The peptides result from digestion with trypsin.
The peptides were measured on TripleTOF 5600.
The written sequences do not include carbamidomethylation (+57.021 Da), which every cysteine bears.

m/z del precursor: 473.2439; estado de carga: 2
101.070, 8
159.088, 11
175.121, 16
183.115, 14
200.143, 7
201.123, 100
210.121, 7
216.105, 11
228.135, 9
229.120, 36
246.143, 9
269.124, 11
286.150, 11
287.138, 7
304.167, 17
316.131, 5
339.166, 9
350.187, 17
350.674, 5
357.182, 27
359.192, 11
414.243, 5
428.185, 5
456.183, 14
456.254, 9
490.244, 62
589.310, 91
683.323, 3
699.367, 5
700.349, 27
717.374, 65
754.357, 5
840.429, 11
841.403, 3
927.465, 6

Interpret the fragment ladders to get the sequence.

Precursor record: m/z 473.2439 | charge 2+ | neutral mass 944.473 Da.

For the y series, read from the C-terminus and start from water plus a proton (19.018):
y1 175.121: +156.103 = R
y2 304.167: +129.046 = E
y3 490.244: +186.077 = W
y4 589.310: +99.066 = V
y5 717.374: +128.064 = Q
Intact peptide (MH+) less the final y ion: 228.11 = a mass that would fit D + L/I, or E + V, or M + P

Series: b; read from: N-terminus; start: a proton (1.007):
b2 229.120: +228.113 = a mass that would fit D + L/I, or E + V, or M + P
b3 357.182: +128.062 = Q
b4 456.254: +99.072 = V
Whole peptide (MH+, less water) minus the last b ion: 471.22 = unidentified residues

That gives [228.113 Da]QVWER; these steps do not settle the rest.

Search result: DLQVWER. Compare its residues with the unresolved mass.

- DL: calculated 228.111, observed 228.113
The peptide's calculated mass is 944.472 Da.

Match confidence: 99%
Fragment ions: 101.070 = imm. Q, 175.121 = y1, 200.143 = int(QV-CO), 201.123 = a2, 228.135 = int(QV), 229.120 = b2, 286.150 = y2-H2O, 287.138 = y2-NH3, 304.167 = y2, 316.131 = int(WE), 339.166 = b3-H2O, 350.187 = y5-H2O(2+), 350.674 = y5-NH3(2+), 357.182 = b3, 359.192 = y5(2+), 456.254 = b4, 490.244 = y3, 589.310 = y4, 699.367 = y5-H2O, 700.349 = y5-NH3, 717.374 = y5, 754.357 = b6-NH3